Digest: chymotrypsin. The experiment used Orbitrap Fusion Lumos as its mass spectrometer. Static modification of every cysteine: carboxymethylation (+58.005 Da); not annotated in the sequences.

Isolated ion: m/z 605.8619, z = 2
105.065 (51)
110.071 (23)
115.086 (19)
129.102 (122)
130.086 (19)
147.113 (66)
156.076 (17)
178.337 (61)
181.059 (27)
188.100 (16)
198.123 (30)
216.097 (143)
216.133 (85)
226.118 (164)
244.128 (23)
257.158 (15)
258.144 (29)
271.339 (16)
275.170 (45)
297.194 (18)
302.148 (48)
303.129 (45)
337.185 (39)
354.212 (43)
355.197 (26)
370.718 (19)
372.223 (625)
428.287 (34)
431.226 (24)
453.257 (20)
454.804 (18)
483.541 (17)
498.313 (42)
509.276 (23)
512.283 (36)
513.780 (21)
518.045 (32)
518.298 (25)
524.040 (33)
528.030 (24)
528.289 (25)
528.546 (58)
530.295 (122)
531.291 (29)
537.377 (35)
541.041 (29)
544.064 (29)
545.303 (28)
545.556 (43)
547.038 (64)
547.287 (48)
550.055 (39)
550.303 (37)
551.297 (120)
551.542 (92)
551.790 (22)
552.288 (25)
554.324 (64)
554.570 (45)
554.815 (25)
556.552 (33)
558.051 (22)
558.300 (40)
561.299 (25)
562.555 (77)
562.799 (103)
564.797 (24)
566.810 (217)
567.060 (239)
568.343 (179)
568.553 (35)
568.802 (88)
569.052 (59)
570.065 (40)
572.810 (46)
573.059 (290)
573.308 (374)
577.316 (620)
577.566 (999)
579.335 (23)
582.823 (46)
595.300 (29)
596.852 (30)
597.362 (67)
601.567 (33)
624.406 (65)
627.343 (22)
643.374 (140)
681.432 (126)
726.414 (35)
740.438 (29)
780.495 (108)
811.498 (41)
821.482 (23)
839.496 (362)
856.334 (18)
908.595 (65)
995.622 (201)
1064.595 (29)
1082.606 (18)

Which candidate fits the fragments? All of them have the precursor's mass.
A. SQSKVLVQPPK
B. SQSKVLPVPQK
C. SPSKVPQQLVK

SQSKVLPVPQK, option B.

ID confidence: 0.99
Fragment ions: 147.113: y1 | 275.170: y2 | 372.223: y3 | 568.343: y5 | 681.432: y6 | 780.495: y7 | 908.595: y8 | 454.804: y8(2+) | 995.622: y9 | 498.313: y9(2+) | 216.097: b2 | 303.129: b3 | 431.226: b4 | 530.295: b5 | 643.374: b6 | 740.438: b7 | 370.718: b7(2+) | 839.496: b8 | 1064.595: b10 | 129.102: y1-18 | 130.086: y1-17 | 257.158: y2-18 | 258.144: y2-17 | 354.212: y3-18 | 355.197: y3-17 | 512.283: b5-18 | 821.482: b8-18 | 188.100: a2 | 811.498: a8 | 596.852: precursor-18(2+) | 428.287: internal SKVL